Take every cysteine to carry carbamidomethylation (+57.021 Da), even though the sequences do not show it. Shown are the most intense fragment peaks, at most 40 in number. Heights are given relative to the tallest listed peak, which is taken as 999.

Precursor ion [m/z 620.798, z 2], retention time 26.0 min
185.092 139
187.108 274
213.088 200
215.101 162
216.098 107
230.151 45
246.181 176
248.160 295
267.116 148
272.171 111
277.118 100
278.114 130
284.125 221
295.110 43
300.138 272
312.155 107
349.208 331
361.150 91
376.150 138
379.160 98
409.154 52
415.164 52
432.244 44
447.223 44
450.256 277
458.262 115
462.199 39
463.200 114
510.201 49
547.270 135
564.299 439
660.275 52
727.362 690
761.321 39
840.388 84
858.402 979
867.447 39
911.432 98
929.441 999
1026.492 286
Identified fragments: y2 at 248.160 | y3 at 349.208 | y4 at 450.256 | y5 at 564.299 | y6 at 727.362 | y7 at 858.402 | y8 at 929.441 | y9 at 1026.492 | b2 at 215.101 | b3 at 312.155 | y2-H2O at 230.151 | y4-H2O at 432.244 | y5-NH3 at 547.270 | y7-H2O at 840.388 | y8-H2O at 911.432 | a2 at 187.108 | int. DP-CO at 185.092 | int. DP at 213.088 | int. NT at 216.098 | int. MY-CO at 267.116 | int. YN at 278.114 | int. DPA at 284.125 | int. MY at 295.110 | int. PAM at 300.138 | int. YNT-H2O at 361.150 | int. YNT at 379.160 | int. MYN at 409.154 | int. DPAM at 415.164 | int. PAMY at 463.200 | int. MYNT at 510.201
Sequence: VDPAMYNTTTK, very high
Mods: none | Molecular formula: C53H85N13O19S | Calculated mass: 1239.5805 Da | Bond coverage: 8 of 10 | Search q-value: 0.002 | Protein's organism: Leishmania mexicana | Residues whose order the peaks leave open: V1-D2, T10-K11

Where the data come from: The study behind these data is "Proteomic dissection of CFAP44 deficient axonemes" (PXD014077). Material from Leishmania mexicana MHOM/GT/2001/U1103 was analysed. The sample: strain: MHOM/GT/2001/U1103 Cas9 T7; material: flagellar skeletons (axonemes) of promastigotes; genotype: parental (Cas9 T7); extract: detergent- and salt-insoluble flagellar skeleton fraction. Enzyme: trypsin. Instrument = Q Exactive; fragmentation = HCD.